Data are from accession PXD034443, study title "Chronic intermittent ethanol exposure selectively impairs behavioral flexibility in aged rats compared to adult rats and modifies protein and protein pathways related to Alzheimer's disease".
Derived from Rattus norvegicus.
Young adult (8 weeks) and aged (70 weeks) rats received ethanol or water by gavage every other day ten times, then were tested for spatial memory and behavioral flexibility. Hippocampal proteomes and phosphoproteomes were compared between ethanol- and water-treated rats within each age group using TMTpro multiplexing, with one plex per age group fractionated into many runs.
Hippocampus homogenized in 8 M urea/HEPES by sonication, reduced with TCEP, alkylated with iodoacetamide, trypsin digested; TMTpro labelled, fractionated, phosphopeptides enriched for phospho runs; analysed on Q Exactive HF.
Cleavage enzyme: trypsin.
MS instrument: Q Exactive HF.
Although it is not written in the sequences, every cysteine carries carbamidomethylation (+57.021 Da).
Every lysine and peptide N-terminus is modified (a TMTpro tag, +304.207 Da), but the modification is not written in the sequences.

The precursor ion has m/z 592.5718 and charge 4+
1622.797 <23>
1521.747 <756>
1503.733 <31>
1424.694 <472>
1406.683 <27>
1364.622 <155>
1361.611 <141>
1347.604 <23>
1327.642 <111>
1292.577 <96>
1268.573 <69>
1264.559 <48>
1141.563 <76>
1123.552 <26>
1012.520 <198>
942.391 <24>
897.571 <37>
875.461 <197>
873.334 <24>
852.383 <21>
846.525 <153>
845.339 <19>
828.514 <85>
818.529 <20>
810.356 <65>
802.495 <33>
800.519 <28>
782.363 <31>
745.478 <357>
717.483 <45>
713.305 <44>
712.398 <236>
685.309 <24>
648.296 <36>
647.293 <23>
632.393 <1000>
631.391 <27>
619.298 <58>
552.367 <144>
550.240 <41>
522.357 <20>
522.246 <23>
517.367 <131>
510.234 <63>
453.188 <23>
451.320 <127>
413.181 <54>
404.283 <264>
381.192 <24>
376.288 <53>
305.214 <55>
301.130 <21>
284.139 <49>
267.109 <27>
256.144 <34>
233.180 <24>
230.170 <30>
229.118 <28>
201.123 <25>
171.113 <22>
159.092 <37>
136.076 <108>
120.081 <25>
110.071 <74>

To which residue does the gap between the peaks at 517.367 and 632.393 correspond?
The residue matching the gap of 115.026 is aspartate (D), residue mass 115.027.

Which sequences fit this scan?
VIDLTPPWEHYCTK
Chance of being right: 99%

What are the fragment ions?
110.071 -> immonium H, 136.076 -> immonium Y, 159.092 -> immonium W, 201.123 -> internal-ID-CO, 229.118 -> internal-ID, 256.144 -> internal-PW-CO, 267.109 -> internal-EH, 284.139 -> internal-PW, 301.130 -> internal-HY, 305.214 -> whole tag, 376.288 -> a1, 381.192 -> y6 3+, 404.283 -> b1, 413.181 -> internal-PWE, 451.320 -> y1, 453.188 -> internal-WEH, 510.234 -> internal-PPWE, 517.367 -> b2, 550.240 -> internal-PWEH, 552.367 -> y2, 632.393 -> b3, 647.293 -> internal-PPWEH, 712.398 -> y3, 713.305 -> internal-PWEHY, 717.483 -> a4, 745.478 -> b4, 810.356 -> internal-PPWEHY, 818.529 -> a5, 828.514 -> b5-H2O, 846.525 -> b5, 873.334 -> internal-PWEHYC, 875.461 -> y4, 1012.520 -> y5, 1123.552 -> y6-H2O, 1141.563 -> y6, 1327.642 -> y7, 1406.683 -> y8-H2O, 1424.694 -> y8, 1503.733 -> y9-H2O, 1521.747 -> y9, 1622.797 -> y10

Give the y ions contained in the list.
y1, y2, y3, y4, y5, y6, y7, y8, y9 and y10.

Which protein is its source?
Auxilin (Dnajc6, A0A8I6AMT9), residues 426 to 439.

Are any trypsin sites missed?
No missed cleavages.